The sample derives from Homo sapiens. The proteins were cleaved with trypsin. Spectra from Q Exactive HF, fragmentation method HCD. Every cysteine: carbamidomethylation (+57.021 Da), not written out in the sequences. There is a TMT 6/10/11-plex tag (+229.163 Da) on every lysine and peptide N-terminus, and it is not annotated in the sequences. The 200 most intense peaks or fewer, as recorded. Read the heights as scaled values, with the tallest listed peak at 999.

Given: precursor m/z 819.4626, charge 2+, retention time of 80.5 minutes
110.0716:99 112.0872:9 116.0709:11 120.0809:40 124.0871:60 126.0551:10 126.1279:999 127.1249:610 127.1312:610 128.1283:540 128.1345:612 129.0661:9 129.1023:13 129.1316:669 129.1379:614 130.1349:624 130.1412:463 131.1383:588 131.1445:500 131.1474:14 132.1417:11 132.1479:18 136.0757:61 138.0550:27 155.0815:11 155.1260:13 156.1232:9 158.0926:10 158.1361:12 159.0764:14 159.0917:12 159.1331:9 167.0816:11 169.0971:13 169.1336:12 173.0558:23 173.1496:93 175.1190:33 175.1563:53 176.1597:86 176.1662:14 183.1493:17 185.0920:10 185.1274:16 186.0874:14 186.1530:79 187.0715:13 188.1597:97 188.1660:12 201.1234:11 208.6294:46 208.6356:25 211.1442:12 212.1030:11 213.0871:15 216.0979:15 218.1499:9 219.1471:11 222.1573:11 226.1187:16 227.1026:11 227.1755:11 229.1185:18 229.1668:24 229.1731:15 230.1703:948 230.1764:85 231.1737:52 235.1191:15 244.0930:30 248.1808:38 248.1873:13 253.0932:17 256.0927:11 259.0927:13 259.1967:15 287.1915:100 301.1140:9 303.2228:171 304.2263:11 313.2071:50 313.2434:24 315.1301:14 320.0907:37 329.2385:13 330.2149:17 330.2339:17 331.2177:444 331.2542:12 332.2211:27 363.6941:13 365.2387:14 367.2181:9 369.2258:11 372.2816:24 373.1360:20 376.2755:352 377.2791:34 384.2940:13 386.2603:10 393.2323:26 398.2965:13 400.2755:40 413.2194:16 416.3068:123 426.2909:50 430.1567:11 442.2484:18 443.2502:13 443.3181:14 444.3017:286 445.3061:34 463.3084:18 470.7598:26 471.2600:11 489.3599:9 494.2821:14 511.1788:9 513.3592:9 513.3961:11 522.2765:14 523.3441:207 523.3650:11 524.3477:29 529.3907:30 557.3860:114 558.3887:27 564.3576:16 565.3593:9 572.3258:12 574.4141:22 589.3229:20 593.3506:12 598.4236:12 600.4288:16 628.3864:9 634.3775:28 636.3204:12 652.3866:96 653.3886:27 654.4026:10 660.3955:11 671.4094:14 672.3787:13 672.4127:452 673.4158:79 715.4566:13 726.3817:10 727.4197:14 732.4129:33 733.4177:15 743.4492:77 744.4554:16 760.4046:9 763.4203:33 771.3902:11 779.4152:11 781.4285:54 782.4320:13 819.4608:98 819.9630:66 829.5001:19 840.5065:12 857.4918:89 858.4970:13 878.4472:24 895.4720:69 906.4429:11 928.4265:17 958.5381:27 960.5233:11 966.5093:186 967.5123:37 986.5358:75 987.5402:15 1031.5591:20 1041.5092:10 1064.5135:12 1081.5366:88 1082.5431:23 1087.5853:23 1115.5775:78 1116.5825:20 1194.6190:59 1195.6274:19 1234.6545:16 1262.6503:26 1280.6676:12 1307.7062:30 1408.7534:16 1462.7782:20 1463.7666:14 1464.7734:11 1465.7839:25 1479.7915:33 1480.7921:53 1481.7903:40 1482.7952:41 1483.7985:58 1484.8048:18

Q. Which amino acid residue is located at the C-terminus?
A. The residue is lysine (K).

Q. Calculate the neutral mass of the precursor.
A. The calculation (m/z − 1.00728) × 2 returns 1636.911 Da.

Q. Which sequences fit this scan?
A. TILDANEEFK
How sure: firm, 99%

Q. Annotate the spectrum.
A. {"126.1279": "reporter ion", "230.1703": "tag ion", "129.1316": "reporter ion", "130.1349": "reporter ion", "129.1379": "reporter ion", "128.1345": "reporter ion", "127.1249": "reporter ion", "127.1312": "reporter ion", "131.1383": "reporter ion", "128.1283": "reporter ion", "131.1445": "reporter ion", "130.1412": "reporter ion", "672.4127": "b4", "331.2177": "b1", "376.2755": "y1", "444.3017": "b2", "523.3441": "y2", "966.5093": "y6", "303.2228": "a1", "416.3068": "a2", "557.3860": "b3", "819.4608": "precursor++", "652.3866": "y3", "857.4918": "b6", "1081.5366": "y7", "673.4158": "b4 isotope", "1115.5775": "b8", "743.4492": "b5", "986.5358": "b7", "895.4720": "y5", "819.9630": "precursor++ isotope", "1194.6190": "y8", "781.4285": "y4", "231.1737": "tag ion isotope", "426.2909": "b2-H2O", "120.0809": "Imm-F", "967.5123": "y6 isotope", "445.3061": "b2 isotope", "377.2791": "y1 isotope", "763.4203": "y4-H2O", "244.0930": "NE internal", "1307.7062": "y9", "529.3907": "a3", "524.3477": "y2 isotope", "634.3775": "y3-H2O", "332.2211": "b1 isotope", "958.5381": "a7", "558.3887": "b3 isotope", "653.3886": "y3 isotope", "1262.6503": "b9", "878.4472": "y5-NH3", "1082.5431": "y7 isotope", "1087.5853": "a8", "373.1360": "NEE internal", "1116.5825": "b8 isotope", "829.5001": "a6", "1195.6274": "y8 isotope", "132.1479": "reporter ion isotope", "229.1185": "LD internal", "1234.6545": "a9", "744.4554": "b5 isotope", "216.0979": "NE-CO internal", "987.5402": "b7 isotope", "131.1474": "reporter ion", "159.0764": "DA-CO internal", "315.1301": "ANE internal", "186.0874": "AN internal", "187.0715": "DA internal", "259.0927": "EE internal", "782.4320": "y4 isotope", "715.4566": "a5", "858.4970": "b6 isotope", "1064.5135": "y7-NH3", "132.1417": "reporter ion isotope", "201.1234": "LD-CO internal", "304.2263": "a1 isotope", "430.1567": "DANE internal", "227.1755": "IL internal", "158.0926": "AN-CO internal", "654.4026": "b4-H2O", "301.1140": "DAN internal"}

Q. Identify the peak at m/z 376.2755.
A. The peak at m/z 376.2755 is the ion y1, which here means the last residue (K), charge 1+.